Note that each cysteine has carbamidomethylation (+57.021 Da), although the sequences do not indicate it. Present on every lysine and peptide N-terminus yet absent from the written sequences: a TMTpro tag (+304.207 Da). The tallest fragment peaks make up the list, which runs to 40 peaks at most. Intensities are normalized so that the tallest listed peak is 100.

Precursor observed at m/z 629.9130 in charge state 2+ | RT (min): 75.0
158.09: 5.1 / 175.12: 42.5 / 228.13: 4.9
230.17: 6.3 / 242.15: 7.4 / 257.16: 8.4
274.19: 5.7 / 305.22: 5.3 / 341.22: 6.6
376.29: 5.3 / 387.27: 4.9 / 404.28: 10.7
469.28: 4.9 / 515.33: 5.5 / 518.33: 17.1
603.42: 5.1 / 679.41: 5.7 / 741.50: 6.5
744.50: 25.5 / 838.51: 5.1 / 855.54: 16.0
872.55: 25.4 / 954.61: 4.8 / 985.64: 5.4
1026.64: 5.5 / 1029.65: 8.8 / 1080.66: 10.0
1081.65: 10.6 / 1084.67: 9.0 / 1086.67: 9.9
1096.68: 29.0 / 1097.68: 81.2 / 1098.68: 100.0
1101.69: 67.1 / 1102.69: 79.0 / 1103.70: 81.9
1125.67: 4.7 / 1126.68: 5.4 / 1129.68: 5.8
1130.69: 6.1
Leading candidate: VNLLQIVR
Confidence in the match: near certain, 99%
Monoisotopic mass: 1257.8093 Da
Intensity explained: 28%
Bond coverage: 6 of 7
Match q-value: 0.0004
From protein: NADH dehydrogenase [ubiquinone] 1 beta subcomplex subunit 1 (NDUFB1, O75438)
Observed mass: 1257.811 Da
Order taken from the database: none
Annotated peaks:
y1-NH3 158.09
y1 175.12
y2-NH3 257.16
y2 274.19
intact tag 305.22
internal NLL 341.22
a1 376.29
y3 387.27
b1 404.28
internal NLLQ 469.28
y4 515.33
b2 518.33
a3 603.42
y6 741.50
b4 744.50
y7-NH3 838.51
y7 855.54
b5 872.55
b6 985.64

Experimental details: The analysed material came from Homo sapiens. Experimental condition: material: cells. Proteolysis was carried out with trypsin. MS/MS fragmentation: HCD.